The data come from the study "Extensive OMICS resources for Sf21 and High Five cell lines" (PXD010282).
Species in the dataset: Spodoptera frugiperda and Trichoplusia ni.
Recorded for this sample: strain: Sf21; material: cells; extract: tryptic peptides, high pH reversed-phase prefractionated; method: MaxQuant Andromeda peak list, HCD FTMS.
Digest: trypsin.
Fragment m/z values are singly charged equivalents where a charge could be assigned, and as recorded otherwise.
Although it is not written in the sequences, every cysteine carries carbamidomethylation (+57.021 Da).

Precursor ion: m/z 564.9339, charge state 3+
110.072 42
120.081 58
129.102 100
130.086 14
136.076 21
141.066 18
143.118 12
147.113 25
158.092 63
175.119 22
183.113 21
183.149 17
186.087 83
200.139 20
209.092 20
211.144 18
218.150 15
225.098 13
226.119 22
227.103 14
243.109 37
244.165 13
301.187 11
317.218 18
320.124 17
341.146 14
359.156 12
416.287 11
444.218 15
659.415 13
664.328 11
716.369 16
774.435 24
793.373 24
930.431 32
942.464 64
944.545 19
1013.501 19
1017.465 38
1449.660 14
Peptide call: DKN(+0.98)GFISHEEFSGPK
Probability correct: 98%
Calculated mass: 1691.7791 Da | Share of listed intensity explained: 44% | Measured neutral mass: 1691.780 Da | Order taken from the database: D1-K2, G4-I6, E10-S12
Matched peaks: 129.102 (y1-H2O) | 120.081 (immonium F) | 110.072 (immonium H) | 1017.465 (y9) | 930.431 (y8) | 147.113 (y1) | 793.373 (y7) | 226.119 (b2-H2O) | 320.124 (N(+0.98)GF internal) | 130.086 (y1-NH3) | 341.146 (b3-H2O) | 1449.660 (y13) | 227.103 (b2-NH3) | 244.165 (y2) | 359.156 (b3) | 664.328 (y6) | 301.187 (y3)